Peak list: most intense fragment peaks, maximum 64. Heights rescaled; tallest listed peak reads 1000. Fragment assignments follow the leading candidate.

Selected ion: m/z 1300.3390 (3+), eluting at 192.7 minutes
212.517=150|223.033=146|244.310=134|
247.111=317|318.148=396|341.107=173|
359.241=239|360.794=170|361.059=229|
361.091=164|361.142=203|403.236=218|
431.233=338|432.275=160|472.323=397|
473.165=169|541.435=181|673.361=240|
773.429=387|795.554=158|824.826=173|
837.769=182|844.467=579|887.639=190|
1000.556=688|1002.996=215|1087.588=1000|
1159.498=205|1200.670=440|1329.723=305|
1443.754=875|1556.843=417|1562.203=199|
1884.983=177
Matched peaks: 359.241 y3 +IAR, 472.323 y4 +I, 773.429 y6 +WD, 844.467 y7 +A, 1000.556 y9 +GV, 1087.588 y10 +S, 1200.670 y11 +L, 1329.723 y12 +E, 1443.754 y13 +N, 1556.843 y14 +L, 247.111 b2 +VM[+15.9949], 318.148 b3 +A, 431.233 b4 +I, 673.361 b6 +LE, 403.236 a4, 473.165 internal DQND
Proposed peptide: VM[+15.9949]AILEVGNKPANYDQNDIQLLNELSGVAWDIIAR
Certainty: 90%
PTMs: oxidation on M2; Elemental formula: C172H276N46O55S; Theoretical neutral mass: 3897.9935 Da; Backbone bonds with an ion: 14 of 34; Protein match: histidine kinase (CT0531, Q8KF01); Residues: 269-303; Organism: Chlorobaculum tepidum; Observed mass: 3897.995 Da; Stretches of unproven order: V1-M2, L5-E6, V7-L21, G27-V28, W30-D31, I33-R35

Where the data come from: Sample from Chlorobaculum tepidum TLS. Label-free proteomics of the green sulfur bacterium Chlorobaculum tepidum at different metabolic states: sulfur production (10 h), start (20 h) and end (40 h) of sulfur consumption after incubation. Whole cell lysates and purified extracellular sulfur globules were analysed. The sample: material: whole cell lysate; time: 40 hours post incubation. Peptides were produced with trypsin as the protease. The data were collected using HCD fragmentation.